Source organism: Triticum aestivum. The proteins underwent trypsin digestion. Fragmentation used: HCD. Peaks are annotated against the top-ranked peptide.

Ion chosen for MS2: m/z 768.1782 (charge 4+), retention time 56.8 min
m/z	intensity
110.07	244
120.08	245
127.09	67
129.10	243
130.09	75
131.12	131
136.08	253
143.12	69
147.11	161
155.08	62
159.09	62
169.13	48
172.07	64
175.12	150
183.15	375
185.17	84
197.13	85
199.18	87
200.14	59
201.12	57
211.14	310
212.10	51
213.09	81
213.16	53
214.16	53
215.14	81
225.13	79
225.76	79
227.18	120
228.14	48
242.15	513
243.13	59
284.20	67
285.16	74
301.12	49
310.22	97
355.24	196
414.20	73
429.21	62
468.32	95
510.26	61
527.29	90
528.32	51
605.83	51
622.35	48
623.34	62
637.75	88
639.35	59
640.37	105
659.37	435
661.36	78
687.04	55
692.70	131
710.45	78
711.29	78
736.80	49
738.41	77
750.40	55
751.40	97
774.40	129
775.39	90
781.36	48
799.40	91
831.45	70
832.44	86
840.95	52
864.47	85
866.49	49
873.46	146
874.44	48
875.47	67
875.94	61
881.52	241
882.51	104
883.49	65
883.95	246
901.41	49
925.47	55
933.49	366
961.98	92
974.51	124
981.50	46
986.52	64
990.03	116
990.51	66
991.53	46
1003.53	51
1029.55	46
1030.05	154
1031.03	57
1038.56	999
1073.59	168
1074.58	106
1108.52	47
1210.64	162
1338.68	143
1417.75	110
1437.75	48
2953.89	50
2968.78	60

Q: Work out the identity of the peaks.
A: 147.11 y1 +K, 528.32 y4 +RPQ, 659.37 y5 +M, 774.40 y6 +D, 873.46 y7 +V, 1073.59 y9 +SI, 1210.64 y10 +H, 605.83 y10^2+, 1338.68 y11 +Q, 1437.75 y12 +V, 883.95 y15^2+ +SNQ, 933.49 y16^2+ +V, 990.03 y17^2+ +I, 1038.56 y18^2+ +P, 692.70 y18^3+, 242.15 b2 +LQ, 355.24 b3 +I, 468.32 b4 +I, 710.45 b6 +LE, 881.52 b8 +NG, 129.10 y1-18, 130.09 y1-17, 981.50 y17-17^2+, 1029.55 y18-18^2+, 1030.05 y18-17^2+, 225.13 b2-17, 864.47 b8-17, 214.16 a2, 172.07 NG internal, 183.15 IP-28 internal, 185.17 IV-28 internal, 199.18 II-28 internal, 200.14 QV-28 internal, 201.12 SI internal, 211.14 IP internal, 213.16 IV internal, 215.14 LE-28 internal, 227.18 II internal, 228.14 QV internal, 243.13 LE internal, 285.16 NGI internal, 301.12 ENG internal, 310.22 PIV internal, 414.20 LENG internal, 429.21 VSNQ internal, 639.35 PIVSNQ internal, 110.07 imm. H

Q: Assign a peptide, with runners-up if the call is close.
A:
1. LQIILENGIPIVSNQVQHSIVDMRPQK [0.99]

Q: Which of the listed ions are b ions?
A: b2, b3, b4, b6 and b8.